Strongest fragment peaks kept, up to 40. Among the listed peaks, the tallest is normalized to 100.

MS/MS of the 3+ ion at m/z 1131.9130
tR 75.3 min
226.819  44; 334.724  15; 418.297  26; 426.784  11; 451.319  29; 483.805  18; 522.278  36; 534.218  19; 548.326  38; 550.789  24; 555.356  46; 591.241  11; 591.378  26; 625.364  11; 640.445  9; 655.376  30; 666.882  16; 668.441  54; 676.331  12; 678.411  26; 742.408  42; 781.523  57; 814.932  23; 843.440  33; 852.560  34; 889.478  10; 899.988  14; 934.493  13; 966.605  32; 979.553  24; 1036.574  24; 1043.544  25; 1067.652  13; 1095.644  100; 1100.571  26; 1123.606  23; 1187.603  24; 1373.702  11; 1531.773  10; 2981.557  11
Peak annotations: 451.32 y1 +K[TMTpro]; 655.38 y3 +GM[Oxidation]; 742.41 y4 +S; 889.48 y5 +F; 1043.54 y7 +PG; 522.28 y7²⁺; 1100.57 y8 +G; 550.79 y8²⁺; 1187.60 y9 +S; 418.30 b1 +[TMTpro]-L; 555.36 b2 +H; 668.44 b3 +L; 334.72 b3²⁺; 781.52 b4 +I; 852.56 b5 +A; 426.78 b5²⁺; 966.61 b6 +N; 483.81 b6²⁺; 1095.64 b7 +E; 548.33 b7²⁺; 625.36 b9²⁺ +PG; 814.93 b12²⁺ +TYD; 843.44 b13²⁺ +G; 899.99 b14²⁺ +I; 591.38 y3-CH4SO; 678.41 y4-CH4SO; 979.55 y7-CH4SO; 1036.57 y8-CH4SO; 1123.61 y9-CH4SO; 1373.70 y11-CH4SO; 1531.77 y13-CH4SO; 666.88 b10-H2O²⁺; 934.49 b15-H2O²⁺; 640.45 a3; 1067.65 a7; 534.22 internal PGTYD; 591.24 internal PGTYDG
First choice: [TMTpro]-LHLIANEPGTYDGISASYSGPGFSGM[Oxidation]K[TMTpro] (prob. 99%)
Chemical formula: C139[13C]14H235N33[15N]4O47S
Calculated mass: 3392.7208 Da
Precursor mass error: -1.1 ppm
Explained intensity: 94%
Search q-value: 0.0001
Stretches of unproven order: P8-G9, T10-D12, S15-Y18, P21-G22, G25-M26

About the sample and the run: Proteins were cut into peptides with trypsin. The experiment used Orbitrap Fusion Lumos as its mass spectrometer.